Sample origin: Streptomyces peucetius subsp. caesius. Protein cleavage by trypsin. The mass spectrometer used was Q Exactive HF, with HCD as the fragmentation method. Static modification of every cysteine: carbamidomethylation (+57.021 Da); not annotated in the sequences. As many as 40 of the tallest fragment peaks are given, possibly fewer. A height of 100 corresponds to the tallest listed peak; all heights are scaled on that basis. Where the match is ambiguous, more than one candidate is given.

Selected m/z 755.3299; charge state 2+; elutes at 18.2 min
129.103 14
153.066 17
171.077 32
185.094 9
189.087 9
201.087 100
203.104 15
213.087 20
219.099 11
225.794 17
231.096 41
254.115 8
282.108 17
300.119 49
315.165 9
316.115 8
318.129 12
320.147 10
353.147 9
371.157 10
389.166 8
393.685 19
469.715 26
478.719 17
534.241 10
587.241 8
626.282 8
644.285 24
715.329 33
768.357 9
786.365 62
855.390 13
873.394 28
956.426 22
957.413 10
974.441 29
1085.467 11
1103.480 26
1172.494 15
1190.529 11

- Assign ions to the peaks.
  {"219.099": "y2", "320.147": "y3", "315.165": "b3", "644.285": "b6", "715.329": "b7", "786.365": "b8", "393.685": "b8(2+)", "873.394": "b9", "974.441": "b10", "1103.480": "b11", "1190.529": "b12", "201.087": "y2-H2O", "389.166": "y4-H2O", "626.282": "b6-H2O", "768.357": "b8-H2O", "855.390": "b9-H2O", "956.426": "b10-H2O", "957.413": "b10-NH3", "478.719": "b10-H2O(2+)", "1085.467": "b11-H2O", "1172.494": "b12-H2O", "587.241": "b12-NH3(2+)", "171.077": "internal ST-H2O", "189.087": "internal ST", "203.104": "internal TE-CO", "213.087": "internal TE-H2O", "231.096": "internal TE", "300.119": "internal STE-H2O", "316.115": "internal ADE", "318.129": "internal STE"}

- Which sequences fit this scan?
  KADEAEAASTESTEA
Chance of being right: 99%
Alternative assignments: n/a

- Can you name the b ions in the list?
  b3, b6, b7, b8, b9, b10, b11 and b12.

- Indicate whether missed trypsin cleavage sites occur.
  1; cleavage was missed after K1.

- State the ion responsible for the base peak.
  It is y2-H2O at m/z 201.087: the last 2 residues (EA), charge 1+ after loss of water.